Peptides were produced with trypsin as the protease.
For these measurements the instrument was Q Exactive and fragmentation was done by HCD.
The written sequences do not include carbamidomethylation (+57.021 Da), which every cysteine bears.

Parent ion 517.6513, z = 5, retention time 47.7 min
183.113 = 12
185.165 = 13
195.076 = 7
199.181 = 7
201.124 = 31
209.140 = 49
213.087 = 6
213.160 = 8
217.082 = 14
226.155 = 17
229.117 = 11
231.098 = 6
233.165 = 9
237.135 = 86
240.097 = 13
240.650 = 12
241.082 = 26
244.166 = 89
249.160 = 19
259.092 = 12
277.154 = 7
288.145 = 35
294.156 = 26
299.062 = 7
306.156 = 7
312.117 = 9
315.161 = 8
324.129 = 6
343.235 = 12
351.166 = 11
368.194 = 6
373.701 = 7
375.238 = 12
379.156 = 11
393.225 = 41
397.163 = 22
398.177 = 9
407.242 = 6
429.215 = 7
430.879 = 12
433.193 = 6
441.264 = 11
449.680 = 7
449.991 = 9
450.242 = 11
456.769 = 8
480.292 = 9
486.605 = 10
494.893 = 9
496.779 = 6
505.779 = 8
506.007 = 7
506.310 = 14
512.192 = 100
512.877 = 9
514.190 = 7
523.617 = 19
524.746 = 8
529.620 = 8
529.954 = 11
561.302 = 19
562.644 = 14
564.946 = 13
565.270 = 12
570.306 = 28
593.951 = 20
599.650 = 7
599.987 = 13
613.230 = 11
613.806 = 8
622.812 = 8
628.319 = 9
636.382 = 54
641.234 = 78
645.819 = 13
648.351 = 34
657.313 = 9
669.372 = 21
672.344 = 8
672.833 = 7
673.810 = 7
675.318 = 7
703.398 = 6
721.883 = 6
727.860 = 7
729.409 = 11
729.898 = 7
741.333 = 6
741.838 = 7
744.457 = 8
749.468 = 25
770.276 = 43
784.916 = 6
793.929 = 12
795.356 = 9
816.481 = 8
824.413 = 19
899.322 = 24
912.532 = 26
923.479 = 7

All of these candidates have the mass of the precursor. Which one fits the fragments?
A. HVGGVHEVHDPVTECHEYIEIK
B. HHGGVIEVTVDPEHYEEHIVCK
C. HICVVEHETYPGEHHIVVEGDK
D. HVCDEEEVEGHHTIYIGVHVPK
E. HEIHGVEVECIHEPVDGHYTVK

D = HVCDEEEVEGHHTIYIGVHVPK. In terms of matched b and y ions, the counts are 3 for A, 1 for B, 0 for C, 20 for D and 0 for E.

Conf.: very high
Assignments:
512.192: b4
244.166: y2
237.135: b2
641.234: b5
636.382: y6
209.140: a2
770.276: b6
393.225: internal GVHV
201.124: internal EV-CO
912.532: y8
294.156: internal GVH
241.082: internal EE-H2O
749.468: y7
899.322: b7
397.163: b3
249.160: internal IY-CO
226.155: y2-H2O
562.644: y15+++
259.092: internal EE
240.650: y4++
375.238: y7++
343.235: y3
793.929: y14++
379.156: b3-H2O
529.954: y14+++ isotope
729.409: y13++
229.117: internal EV
486.605: y13+++
480.292: y4
312.117: b5-H2O++
456.769: y8++
529.620: y14+++
277.154: internal IY
407.242: internal IGVH
324.129: internal EGH
784.916: y14-H2O++
433.193: internal GHHT
231.098: internal EE-CO